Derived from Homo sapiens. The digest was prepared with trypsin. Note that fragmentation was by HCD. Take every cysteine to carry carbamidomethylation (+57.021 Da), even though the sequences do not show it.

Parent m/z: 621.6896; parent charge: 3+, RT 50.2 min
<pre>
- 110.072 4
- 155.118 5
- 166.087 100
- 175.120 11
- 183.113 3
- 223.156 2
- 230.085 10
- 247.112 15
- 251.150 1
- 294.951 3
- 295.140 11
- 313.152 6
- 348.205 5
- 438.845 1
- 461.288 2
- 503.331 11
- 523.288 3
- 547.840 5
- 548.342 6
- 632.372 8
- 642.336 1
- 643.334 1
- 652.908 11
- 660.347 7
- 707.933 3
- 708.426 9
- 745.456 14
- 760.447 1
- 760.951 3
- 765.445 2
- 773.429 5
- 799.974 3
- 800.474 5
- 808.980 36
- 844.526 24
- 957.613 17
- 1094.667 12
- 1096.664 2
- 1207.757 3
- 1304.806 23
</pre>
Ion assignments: 175.120 (y1) | 503.331 (y4) | 632.372 (y5) | 745.456 (y6) | 844.526 (y7) | 957.613 (y8) | 1094.667 (y9) | 547.840 (y9 2+) | 1207.757 (y10) | 1304.806 (y11) | 652.908 (y11 2+) | 760.447 (y13 2+) | 808.980 (y14 2+) | 247.112 (b2) | 707.933 (y12-H2O 2+) | 708.426 (y12-NH3 2+) | 799.974 (y14-H2O 2+) | 800.474 (y14-NH3 2+) | 183.113 (b2-CH4SO) | 223.156 (internal LH-CO) | 251.150 (internal LH) | 295.140 (internal PSQ-H2O) | 313.152 (internal PSQ) | 348.205 (internal PLH) | 461.288 (internal PLHI) | 523.288 (internal PSQPL) | 660.347 (internal PSQPLH) | 110.072 (imm. H) | 548.342 (y9 2+ isotope)
Suggested sequence: VM(ox)PSQPLHIVLESLKR
Estimated confidence: 0.99
Runners-up: none
Calculated mass: 1862.0448 Da
Error: +1.2 ppm
Intensity explained: 66%
Precursor neutral mass: 1862.047 Da